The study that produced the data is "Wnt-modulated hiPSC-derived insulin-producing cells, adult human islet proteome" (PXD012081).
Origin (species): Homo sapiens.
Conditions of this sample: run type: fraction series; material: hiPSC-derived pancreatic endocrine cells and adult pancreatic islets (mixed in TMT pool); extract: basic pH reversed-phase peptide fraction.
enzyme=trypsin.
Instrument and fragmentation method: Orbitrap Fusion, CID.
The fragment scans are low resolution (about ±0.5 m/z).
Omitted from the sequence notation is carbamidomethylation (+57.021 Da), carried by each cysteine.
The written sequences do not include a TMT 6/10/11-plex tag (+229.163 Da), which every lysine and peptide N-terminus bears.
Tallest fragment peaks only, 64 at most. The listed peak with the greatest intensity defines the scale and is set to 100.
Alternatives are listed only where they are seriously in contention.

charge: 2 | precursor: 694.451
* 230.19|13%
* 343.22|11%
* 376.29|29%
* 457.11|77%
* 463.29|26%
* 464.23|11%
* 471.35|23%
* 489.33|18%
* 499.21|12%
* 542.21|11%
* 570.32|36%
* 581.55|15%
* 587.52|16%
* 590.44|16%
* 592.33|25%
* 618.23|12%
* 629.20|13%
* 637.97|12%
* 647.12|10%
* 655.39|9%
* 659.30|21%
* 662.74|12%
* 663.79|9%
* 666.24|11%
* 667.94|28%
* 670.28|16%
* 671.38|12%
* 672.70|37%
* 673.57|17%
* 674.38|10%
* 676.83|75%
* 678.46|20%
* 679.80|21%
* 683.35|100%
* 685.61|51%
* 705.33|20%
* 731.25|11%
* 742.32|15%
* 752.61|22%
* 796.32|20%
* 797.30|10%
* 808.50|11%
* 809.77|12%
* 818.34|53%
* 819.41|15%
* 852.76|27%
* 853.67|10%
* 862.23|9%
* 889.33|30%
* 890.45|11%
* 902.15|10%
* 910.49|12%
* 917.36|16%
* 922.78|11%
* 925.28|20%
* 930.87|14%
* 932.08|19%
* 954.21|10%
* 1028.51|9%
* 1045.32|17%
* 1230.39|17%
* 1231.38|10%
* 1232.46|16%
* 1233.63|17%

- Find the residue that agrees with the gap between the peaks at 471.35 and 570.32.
  A gap of 98.97 fits valine (V), residue mass 99.07.

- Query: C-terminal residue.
  K, lysine.

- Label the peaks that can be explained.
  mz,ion
376.29,y1 +K
463.29,y2 +S
592.33,y3 +E
705.33,y4 +I
818.34,y5 +L
917.36,y6 +V
343.22,b1 +L
471.35,b2 +Q
570.32,b3 +V
683.35,b4 +L
796.32,b5 +I
1028.51,y7-NH3
542.21,a3
685.61,prec-H2O++
464.23,y2 13C
797.30,b5 13C
819.41,y5 13C

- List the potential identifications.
  LQVLIESK
ID confidence: almost certain, 99%

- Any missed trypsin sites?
  Missed sites: 0.

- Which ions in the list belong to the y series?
  y1, y2, y3, y4, y5 and y6.

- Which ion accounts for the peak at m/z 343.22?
  The ion b1 gives the peak at m/z 343.22; it corresponds to the first residue (L), charge 1+.